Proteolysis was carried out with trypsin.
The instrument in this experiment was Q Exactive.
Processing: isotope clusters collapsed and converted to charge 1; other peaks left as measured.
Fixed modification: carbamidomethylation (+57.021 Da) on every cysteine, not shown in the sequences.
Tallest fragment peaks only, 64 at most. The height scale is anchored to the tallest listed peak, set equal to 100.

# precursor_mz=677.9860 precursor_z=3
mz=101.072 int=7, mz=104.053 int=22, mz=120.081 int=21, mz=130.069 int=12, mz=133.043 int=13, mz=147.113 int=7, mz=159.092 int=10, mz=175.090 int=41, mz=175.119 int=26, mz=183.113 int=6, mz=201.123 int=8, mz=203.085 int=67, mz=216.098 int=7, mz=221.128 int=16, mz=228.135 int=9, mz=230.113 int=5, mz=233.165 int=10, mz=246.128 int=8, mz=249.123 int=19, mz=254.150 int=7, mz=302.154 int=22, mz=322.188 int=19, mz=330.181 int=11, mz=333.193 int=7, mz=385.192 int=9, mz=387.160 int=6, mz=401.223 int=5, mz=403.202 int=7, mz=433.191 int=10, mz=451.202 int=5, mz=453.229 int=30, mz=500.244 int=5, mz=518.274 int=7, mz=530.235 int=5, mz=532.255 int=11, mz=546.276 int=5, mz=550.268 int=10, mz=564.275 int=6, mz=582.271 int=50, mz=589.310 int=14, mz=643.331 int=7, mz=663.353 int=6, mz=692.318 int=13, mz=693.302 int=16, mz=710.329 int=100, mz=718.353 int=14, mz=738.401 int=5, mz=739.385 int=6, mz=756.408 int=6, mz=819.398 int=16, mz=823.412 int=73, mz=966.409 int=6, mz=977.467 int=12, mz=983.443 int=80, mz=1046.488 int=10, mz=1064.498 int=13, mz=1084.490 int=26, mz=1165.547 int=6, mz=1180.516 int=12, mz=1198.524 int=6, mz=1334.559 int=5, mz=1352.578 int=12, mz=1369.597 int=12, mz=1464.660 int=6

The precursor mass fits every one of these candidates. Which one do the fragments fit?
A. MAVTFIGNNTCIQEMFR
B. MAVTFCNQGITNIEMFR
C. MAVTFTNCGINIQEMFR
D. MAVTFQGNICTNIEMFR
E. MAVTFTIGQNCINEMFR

Answer: A

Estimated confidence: 99%
Explained peaks:
101.07 → Imm-Q
104.05 → Imm-M
120.08 → Imm-F
133.04 → Imm-C(cam)
175.09 → a2
175.12 → y1
183.11 → internal VT-H2O
201.12 → internal VT
203.09 → b2
216.10 → internal NT
221.13 → internal TF-CO
249.12 → internal TF
302.15 → b3
322.19 → y2
385.19 → b4-H2O
387.16 → internal GNNT
403.20 → b4
453.23 → y3
532.26 → b5-H2O
550.27 → b5
582.27 → y4
663.35 → b6
692.32 → y5-H2O
693.30 → y5-NH3
710.33 → y5
823.41 → y6
966.41 → y7-NH3
983.44 → y7
1084.49 → y8
1180.52 → y9-H2O
1198.52 → y9
1352.58 → y11-NH3
1369.60 → y11
1464.66 → y12-H2O